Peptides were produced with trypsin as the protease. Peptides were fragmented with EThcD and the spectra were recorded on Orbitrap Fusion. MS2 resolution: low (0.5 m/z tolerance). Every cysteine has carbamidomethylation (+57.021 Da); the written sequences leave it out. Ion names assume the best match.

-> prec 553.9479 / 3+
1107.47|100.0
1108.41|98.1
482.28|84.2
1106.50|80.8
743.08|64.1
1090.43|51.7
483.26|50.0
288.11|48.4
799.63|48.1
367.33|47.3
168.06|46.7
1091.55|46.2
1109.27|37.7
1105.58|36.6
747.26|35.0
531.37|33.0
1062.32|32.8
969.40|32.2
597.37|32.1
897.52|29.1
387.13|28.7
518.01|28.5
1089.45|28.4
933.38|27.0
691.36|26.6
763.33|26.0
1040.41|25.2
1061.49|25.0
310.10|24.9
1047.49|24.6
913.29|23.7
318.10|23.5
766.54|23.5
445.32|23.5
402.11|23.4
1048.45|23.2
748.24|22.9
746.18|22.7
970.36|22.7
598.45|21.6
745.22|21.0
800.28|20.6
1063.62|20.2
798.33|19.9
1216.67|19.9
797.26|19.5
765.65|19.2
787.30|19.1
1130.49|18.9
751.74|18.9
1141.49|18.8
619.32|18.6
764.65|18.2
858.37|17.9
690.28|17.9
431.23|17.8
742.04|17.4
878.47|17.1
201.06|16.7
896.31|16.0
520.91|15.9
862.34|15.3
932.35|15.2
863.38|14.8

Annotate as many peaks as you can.
y6 691.36
y8 +IQ 932.35
z4 445.32
z10 1130.49
z13 2+ +RNE 765.65
b8 969.40
c2 +NR 288.11
c3 +N 402.11
c4 +E 531.37
c6 +TI 745.22
c7 +I 858.37
c10 +QET 1216.67

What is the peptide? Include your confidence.
NRNETIIQETQGEK (confidence 85%)

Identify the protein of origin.
Target of rapamycin complex 1 subunit KOG1 (KOG1, P38873), residues 1178 to 1191.

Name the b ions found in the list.
b8.

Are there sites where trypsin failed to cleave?
1 skipped, after R2.